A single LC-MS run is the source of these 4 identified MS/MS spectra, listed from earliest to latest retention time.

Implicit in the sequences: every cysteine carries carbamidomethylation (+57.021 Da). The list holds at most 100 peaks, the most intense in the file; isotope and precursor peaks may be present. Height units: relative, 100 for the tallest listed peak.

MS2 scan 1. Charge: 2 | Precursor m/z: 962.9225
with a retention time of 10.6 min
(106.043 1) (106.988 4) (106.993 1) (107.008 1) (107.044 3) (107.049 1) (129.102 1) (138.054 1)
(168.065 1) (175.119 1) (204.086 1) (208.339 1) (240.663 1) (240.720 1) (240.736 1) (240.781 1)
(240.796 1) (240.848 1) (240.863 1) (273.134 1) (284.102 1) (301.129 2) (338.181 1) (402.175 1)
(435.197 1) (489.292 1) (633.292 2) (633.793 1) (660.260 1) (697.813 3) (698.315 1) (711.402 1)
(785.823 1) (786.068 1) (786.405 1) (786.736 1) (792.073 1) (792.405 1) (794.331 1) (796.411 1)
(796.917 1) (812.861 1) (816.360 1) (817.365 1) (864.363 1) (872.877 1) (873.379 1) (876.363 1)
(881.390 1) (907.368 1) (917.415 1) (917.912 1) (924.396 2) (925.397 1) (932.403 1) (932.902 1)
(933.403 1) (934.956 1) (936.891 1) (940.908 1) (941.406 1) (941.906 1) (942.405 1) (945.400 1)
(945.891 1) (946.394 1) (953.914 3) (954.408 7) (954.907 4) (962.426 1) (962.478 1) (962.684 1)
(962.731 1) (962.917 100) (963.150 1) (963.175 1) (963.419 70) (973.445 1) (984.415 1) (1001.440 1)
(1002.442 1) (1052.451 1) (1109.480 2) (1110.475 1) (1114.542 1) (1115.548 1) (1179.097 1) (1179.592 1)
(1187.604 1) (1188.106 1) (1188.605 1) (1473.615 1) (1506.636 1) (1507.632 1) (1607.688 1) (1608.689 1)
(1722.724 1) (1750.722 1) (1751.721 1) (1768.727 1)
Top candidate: YHTEERGQPCSQNYR
Match confidence: 99%
Formula: C79H117N27O28S; Error: +1.2 ppm; Share of listed intensity explained: 86%; Bonds covered: 11 of 14; Protein match: Inorganic pyrophosphatase 2, mitochondrial (PPA2, Q9H2U2); Precursor neutral mass: 1923.830 Da
Labelled peaks:
ion	m/z
y1 +R	175.119
y2 +Y	338.181
y7	924.396
y8 +Q	1052.451
y9 +G	1109.480
y10^2 +R	633.292
y11^2 +E	697.813
y13^2 +TE	812.861
y14^2 +H	881.390
b2 +YH	301.129
b3 +T	402.175
b5 +EE	660.260
b6 +R	816.360
b8 +GQ	1001.440
b12	1473.615
b13^2 +N	794.331
b14 +Y	1750.722
y3-NH3	435.197
y7-NH3	907.368
y12-NH3	1506.636
y13-NH3	1607.688
y14-NH3^2	872.877
b8-NH3	984.415
b13-NH3^2	785.823
a2	273.134
a8	973.445
a14	1722.724
precursor-H2O^2	953.914
precursor-NH3^2	954.408
precursor^2	962.917
y10^2 M+1	633.793
y11^2 M+1	698.315
b6 M+1	817.365
y14-NH3^2 M+1	873.379
y7 M+1	925.397
precursor-NH3^2 M+1	954.907
precursor^2 M+1	963.419
b8 M+1	1002.442
y9 M+1	1110.475
y12-NH3 M+1	1507.632
y13-NH3 M+1	1608.689
b14 M+1	1751.721

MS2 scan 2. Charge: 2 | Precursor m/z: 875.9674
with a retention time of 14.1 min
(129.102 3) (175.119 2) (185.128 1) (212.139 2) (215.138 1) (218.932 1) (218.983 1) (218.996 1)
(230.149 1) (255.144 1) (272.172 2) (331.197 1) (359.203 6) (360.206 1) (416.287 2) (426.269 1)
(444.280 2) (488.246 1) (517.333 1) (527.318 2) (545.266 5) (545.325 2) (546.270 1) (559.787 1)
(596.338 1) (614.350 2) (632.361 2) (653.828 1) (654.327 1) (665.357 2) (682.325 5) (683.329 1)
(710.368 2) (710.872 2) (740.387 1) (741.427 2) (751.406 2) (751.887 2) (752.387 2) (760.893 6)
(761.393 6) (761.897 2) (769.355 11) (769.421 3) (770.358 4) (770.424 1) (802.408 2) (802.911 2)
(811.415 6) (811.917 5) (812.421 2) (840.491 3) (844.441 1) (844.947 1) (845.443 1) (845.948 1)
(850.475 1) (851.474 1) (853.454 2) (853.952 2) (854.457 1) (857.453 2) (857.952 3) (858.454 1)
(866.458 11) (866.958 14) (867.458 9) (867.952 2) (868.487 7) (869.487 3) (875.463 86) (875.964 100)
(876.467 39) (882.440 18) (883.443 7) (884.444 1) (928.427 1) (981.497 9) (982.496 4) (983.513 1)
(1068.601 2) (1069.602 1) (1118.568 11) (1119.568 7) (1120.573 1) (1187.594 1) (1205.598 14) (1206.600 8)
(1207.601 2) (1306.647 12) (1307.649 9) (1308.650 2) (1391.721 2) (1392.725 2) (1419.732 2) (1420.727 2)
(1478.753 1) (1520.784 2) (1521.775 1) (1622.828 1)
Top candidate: KTTLTSHVLSHGESPR selected as M+1
Match confidence: 99%
Formula: C74H124N24O25; Share of listed intensity explained: 91%; Bonds covered: 15 of 15; Protein match: Muscular LMNA-interacting protein (MLIP, Q5VWP3); Precursor neutral mass: 1749.920 Da (M+1 peak)
Labelled peaks:
ion	m/z
y1 +R	175.119
y2 +P	272.172
y3 +S	359.203
y4 +E	488.246
y5 +G	545.266
y6 +H	682.325
y7 +S	769.355
y8 +L	882.440
y10 +HV	1118.568
y10^2	559.787
y11 +S	1205.598
y12 +T	1306.647
y12^2	653.828
y13 +L	1419.732
y13^2	710.368
y14 +T	1520.784
y14^2	760.893
y15^2 +T	811.415
b2 +KT	230.149
b3 +T	331.197
b4 +L	444.280
b5 +T	545.325
b6 +S	632.361
b7 +H	769.421
b8 +V	868.487
b10 +LS	1068.601
b13 +HGE	1391.721
b14 +S	1478.753
y2-NH3	255.144
y11-H2O	1187.594
y14-H2O^2	751.887
y15-H2O^2	802.408
b2-H2O	212.139
b4-H2O	426.269
b5-H2O	527.318
b6-H2O	614.350
b7-H2O	751.406
b8-H2O	850.475
a4	416.287
a5	517.333
a7	741.427
a8	840.491
precursor-H2O^2	866.458
precursor-NH3^2	866.958
precursor^2	875.463
internal-TL	215.138
y3 M+1	360.206
y5 M+1	546.270
y12^2 M+1	654.327
y6 M+1	683.329
y13^2 M+1	710.872
y14-H2O^2 M+1	752.387
y14^2 M+1	761.393
y14^2 M+2	761.897
y7 M+1	770.358
b7 M+1	770.424
y15-H2O^2 M+1	802.911
y15^2 M+1	811.917
y15^2 M+2	812.421
b8-H2O M+1	851.474
precursor-NH3^2 M+1	867.458
b8 M+1	869.487
precursor^2 M+1	875.964
precursor^2 M+2	876.467
y8 M+1	883.443
y8 M+2	884.444
b10 M+1	1069.602
y10 M+1	1119.568
y10 M+2	1120.573
y11 M+1	1206.600
y11 M+2	1207.601
y12 M+1	1307.649
y12 M+2	1308.650
b13 M+1	1392.725
y13 M+1	1420.727
y14 M+1	1521.775

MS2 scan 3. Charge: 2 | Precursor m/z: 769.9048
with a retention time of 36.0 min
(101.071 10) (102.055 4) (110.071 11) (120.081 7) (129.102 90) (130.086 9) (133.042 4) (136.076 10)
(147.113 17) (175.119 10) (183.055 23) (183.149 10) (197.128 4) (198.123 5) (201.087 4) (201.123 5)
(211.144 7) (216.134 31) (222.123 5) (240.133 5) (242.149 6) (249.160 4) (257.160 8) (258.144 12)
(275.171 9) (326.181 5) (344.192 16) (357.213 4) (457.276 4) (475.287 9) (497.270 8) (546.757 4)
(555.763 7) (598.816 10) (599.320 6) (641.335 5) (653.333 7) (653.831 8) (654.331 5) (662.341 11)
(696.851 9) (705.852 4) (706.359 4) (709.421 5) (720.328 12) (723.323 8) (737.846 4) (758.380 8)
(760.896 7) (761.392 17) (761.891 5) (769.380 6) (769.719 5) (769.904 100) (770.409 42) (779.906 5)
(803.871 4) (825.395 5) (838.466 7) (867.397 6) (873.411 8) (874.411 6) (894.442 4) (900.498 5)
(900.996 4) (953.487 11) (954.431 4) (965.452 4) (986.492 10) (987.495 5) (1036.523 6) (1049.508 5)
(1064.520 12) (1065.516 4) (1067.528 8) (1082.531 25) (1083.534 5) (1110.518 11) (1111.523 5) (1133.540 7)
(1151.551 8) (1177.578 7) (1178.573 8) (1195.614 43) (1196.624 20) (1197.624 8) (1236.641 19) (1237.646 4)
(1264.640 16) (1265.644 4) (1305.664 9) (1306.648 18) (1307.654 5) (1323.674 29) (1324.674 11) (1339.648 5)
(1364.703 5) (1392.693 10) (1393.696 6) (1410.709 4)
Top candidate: SKQLEDELVSLQK and a sodium ion in place of a proton (+21.982 Da), position not fixed by the fragments
Match confidence: 90%
Protein match: Tropomyosin alpha-1 chain (TPM1, P09493); Precursor neutral mass: 1537.795 Da
Labelled peaks:
ion	m/z
y1 +K	147.113
y2 +Q	275.171
y4 +SL	475.287
y8	953.487
y9 +E	1082.531
y10 +L	1195.614
y11 +Q	1323.674
y11^2	662.341
b2 +SK	216.134
b3 +Q	344.192
b4 +L	457.276
b6 +ED[Cation:Na]	723.323
b8 +EL	965.452
b9 +V	1064.520
b10 +S	1151.551
b11 +L	1264.640
b12 +Q	1392.693
b12^2	696.851
y1-H2O	129.102
y1-NH3	130.086
y2-H2O	257.160
y2-NH3	258.144
y11-H2O	1305.664
y11-NH3	1306.648
y11-H2O^2	653.333
y11-NH3^2	653.831
b2-H2O	198.123
b3-H2O	326.181
b10-H2O	1133.540
a9	1036.523
a11	1236.641
a12	1364.703
precursor-H2O^2	760.896
precursor-NH3^2	761.392
precursor^2	769.904
internal-SL	201.123
internal-QL	242.149
imm. Q	101.071
imm. E	102.055
y11-NH3^2 M+1	654.331
precursor-NH3^2 M+1	761.891
precursor^2 M+1	770.409
b9 M+1	1065.516
y9 M+1	1083.534
y10 M+1	1196.624
y10 M+2	1197.624
a11 M+1	1237.646
b11 M+1	1265.644
y11-NH3 M+1	1307.654
y11 M+1	1324.674
b12 M+1	1393.696

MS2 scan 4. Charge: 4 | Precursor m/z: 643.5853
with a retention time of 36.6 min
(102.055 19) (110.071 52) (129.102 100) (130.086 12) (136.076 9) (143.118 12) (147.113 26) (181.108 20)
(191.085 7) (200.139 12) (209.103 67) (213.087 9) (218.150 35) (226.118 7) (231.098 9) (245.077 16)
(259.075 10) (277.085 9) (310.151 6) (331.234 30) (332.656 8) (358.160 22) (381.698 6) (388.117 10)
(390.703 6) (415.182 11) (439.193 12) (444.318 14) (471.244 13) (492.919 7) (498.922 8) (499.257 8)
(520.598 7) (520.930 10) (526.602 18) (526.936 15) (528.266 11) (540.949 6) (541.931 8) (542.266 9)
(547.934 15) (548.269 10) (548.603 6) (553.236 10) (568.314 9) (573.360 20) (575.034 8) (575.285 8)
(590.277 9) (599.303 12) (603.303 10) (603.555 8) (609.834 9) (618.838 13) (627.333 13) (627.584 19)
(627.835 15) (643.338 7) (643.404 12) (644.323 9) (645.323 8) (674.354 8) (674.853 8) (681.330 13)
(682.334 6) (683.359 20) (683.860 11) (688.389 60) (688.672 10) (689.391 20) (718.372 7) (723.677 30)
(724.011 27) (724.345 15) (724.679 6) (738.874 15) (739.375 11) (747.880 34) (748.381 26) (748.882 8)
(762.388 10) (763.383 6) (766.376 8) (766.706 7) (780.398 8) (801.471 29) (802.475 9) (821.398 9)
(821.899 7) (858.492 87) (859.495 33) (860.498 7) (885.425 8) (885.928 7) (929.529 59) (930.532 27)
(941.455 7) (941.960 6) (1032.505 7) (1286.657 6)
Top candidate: HATENKVKNLTEEM[Oxidation]AGLDEIIAK selected as M+1
Match confidence: 99%
Formula: C109H184N30O39S; Share of listed intensity explained: 78%; Bonds covered: 19 of 22; Precursor neutral mass: 2570.312 Da (M+1 peak)
Labelled peaks:
ion	m/z
y1 +K	147.113
y2 +A	218.150
y3 +I	331.234
y4 +I	444.318
y5 +E	573.360
y6 +D	688.389
y7 +L	801.471
y8 +G	858.492
y9 +A	929.529
y11^2 +EM[Oxidation]	603.303
b2 +HA	209.103
b3 +T	310.151
b4 +E	439.193
b5 +N	553.236
b6 +K	681.330
b7 +V	780.398
b7^2	390.703
b10^2 +KNL	568.314
b11^2 +T	618.838
b12^2 +E	683.359
b13^2 +E	747.880
b13^3	498.922
b14^2 +M[Oxidation]	821.398
b14^3	547.934
b16^2 +AG	885.425
y1-H2O	129.102
y1-NH3	130.086
y2-H2O	200.139
y14-NH3^2	766.376
b6-NH3^2	332.656
b7-H2O	762.388
b7-H2O^2	381.698
b11-H2O^2	609.834
b12-H2O^2	674.354
b13-H2O^2	738.874
a2	181.108
precursor-CH4SO^4	627.333
precursor^4	643.338
internal-TE-H2O	213.087
internal-TE	231.098
internal-DE	245.077
internal-EM[Oxidation]-H2O	259.075
internal-EM[Oxidation]	277.085
internal-LDE	358.160
internal-GLDE	415.182
internal-LDEI	471.244
imm. E	102.055
imm. H	110.071
b13^3 M+1	499.257
b14^3 M+1	548.269
b14^3 M+2	548.603
precursor-CH4SO^4 M+1	627.584
precursor-CH4SO^4 M+2	627.835
b12-H2O^2 M+1	674.853
b6 M+1	682.334
b12^2 M+1	683.860
y6 M+1	689.391
b13-H2O^2 M+1	739.375
b13^2 M+1	748.381
b13^2 M+2	748.882
y7 M+1	802.475
b14^2 M+1	821.899
y8 M+1	859.495
y8 M+2	860.498
b16^2 M+1	885.928
y9 M+1	930.532

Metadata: The sample derives from Homo sapiens. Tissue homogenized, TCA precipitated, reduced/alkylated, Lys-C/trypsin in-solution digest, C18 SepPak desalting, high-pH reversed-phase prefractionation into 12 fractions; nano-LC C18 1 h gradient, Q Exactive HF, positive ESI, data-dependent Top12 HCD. Sample details: material: right atrium biopsy; clinical group: mitral valve regurgitation; fraction: 2. Digestion: trypsin. Frag. method: HCD.